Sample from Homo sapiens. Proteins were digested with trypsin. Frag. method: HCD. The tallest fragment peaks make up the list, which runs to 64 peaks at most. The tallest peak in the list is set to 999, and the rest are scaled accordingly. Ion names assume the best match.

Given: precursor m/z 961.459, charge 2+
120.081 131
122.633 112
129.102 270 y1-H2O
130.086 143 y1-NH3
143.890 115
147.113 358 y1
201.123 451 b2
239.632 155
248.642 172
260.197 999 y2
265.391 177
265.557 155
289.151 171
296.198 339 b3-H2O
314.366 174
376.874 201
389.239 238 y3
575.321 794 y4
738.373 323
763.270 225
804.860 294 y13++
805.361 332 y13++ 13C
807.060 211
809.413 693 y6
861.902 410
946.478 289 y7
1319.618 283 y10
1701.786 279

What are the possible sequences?
LSISSDNMQHAYWELK
Confidence: high

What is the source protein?
5-azacytidine-induced protein 2 (AZI2, Q9H6S1), residues 212 to 227.

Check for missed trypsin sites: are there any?
No, none.

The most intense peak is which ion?
The signal at m/z 260.197 corresponds to y2, namely the last 2 residues (LK), charge 1+.